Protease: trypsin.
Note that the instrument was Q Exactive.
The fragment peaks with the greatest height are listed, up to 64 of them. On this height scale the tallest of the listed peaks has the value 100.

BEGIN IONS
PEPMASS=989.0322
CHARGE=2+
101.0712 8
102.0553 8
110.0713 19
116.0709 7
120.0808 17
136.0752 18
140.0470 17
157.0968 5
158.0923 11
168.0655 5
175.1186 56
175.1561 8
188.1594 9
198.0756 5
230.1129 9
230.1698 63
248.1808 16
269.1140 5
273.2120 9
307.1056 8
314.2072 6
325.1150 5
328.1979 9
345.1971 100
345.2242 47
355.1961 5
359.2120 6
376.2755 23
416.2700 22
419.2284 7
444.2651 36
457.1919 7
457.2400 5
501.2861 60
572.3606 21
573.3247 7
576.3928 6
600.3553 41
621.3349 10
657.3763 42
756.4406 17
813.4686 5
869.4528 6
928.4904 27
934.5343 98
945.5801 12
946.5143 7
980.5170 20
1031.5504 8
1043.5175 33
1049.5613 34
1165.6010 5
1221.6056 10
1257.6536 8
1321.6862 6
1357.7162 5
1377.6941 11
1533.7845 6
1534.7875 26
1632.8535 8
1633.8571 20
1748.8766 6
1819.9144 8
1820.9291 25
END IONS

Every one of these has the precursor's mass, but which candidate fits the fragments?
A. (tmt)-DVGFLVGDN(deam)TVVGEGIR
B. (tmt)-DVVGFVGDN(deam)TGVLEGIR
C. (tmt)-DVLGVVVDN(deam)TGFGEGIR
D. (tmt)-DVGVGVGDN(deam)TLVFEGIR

D ((tmt)-DVGVGVGDN(deam)TLVFEGIR). Matched b and y ions stand at 7 for A, 8 for B, 6 for C and 18 for D.

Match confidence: 0.99
Peak labels:
mz,ion
345.1971,b1
934.5343,y8
230.1698,tag ion
501.2861,b3
175.1186,y1
345.2242,y3
657.3763,b5
600.3553,b4
444.2651,b2
1049.5613,y9
1043.5175,b9
928.4904,b8
416.2700,a2
572.3606,a4
980.5170,prec-NH3++
756.4406,b6
120.0808,imm. F
158.0923,y1-NH3
1377.6941,y13
621.3349,y5
1221.6056,y11
328.1979,y3-NH3
1031.5504,y9-H2O
102.0553,imm. E
1257.6536,b11
1533.7845,y15
314.2072,internal TLV
157.0968,internal VG
457.2400,y4-NH3
813.4686,b7